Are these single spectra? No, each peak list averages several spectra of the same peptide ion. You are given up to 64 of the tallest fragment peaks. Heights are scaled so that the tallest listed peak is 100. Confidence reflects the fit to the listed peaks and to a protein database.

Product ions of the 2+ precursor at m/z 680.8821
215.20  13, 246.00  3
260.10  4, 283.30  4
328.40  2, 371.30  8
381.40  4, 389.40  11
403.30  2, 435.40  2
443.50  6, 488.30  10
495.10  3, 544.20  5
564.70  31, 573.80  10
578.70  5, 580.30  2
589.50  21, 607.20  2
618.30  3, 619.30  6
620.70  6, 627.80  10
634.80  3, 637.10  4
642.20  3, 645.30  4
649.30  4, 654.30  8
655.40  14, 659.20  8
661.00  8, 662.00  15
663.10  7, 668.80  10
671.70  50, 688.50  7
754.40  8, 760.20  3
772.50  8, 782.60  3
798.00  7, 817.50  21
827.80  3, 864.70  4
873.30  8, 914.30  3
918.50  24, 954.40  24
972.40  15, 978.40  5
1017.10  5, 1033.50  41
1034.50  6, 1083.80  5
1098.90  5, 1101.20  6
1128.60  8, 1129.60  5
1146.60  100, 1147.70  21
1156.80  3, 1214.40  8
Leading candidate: TLIDTEVTVELK
How sure: 0.99
Runners-up: -
Modifications: none | Elemental formula: C60H105N13O22 | Monoisotopic mass: 1359.7497 Da | Matched intensity: 66%
Ions assigned:
215.20  13 [b(2)], 246.00  3 [?]
260.10  4 [y(2)], 283.30  4 [?]
328.40  2 [b(3)], 371.30  8 [y(3)-H2O]
381.40  4 [?], 389.40  11 [y(3)]
403.30  2 [?], 435.40  2 [?]
443.50  6 [?], 488.30  10 [y(4)]
495.10  3 [?], 544.20  5 [b(5)]
564.70  31 [?], 573.80  10 [y(10)^2]
578.70  5 [?], 580.30  2 [?]
589.50  21 [y(5)], 607.20  2 [?]
618.30  3 [?], 619.30  6 [?]
620.70  6 [?], 627.80  10 [?]
634.80  3 [?], 637.10  4 [?]
642.20  3 [?], 645.30  4 [a(6)]
649.30  4 [?], 654.30  8 [?]
655.40  14 [b(6)-H2O], 659.20  8 [?]
661.00  8 [?], 662.00  15 [?]
663.10  7 [?], 668.80  10 [?]
671.70  50 [prec-H2O^2], 688.50  7 [y(6)]
754.40  8 [b(7)-H2O], 760.20  3 [?]
772.50  8 [b(7)], 782.60  3 [?]
798.00  7 [?], 817.50  21 [y(7)]
827.80  3 [?], 864.70  4 [?]
873.30  8 [b(8)], 914.30  3 [?]
918.50  24 [y(8)], 954.40  24 [b(9)-H2O]
972.40  15 [b(9)], 978.40  5 [?]
1017.10  5 [?], 1033.50  41 [y(9)]
1034.50  6 [y(9) iso1], 1083.80  5 [?]
1098.90  5 [?], 1101.20  6 [?]
1128.60  8 [y(10)-H2O], 1129.60  5 [?]
1146.60  100 [y(10)], 1147.70  21 [y(10) iso1]
1156.80  3 [?], 1214.40  8 [?]

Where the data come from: Taxon: Schizosaccharomyces pombe. The spectra were recorded with CID fragmentation. Fragment masses are of low resolution, good to about 0.5 m/z.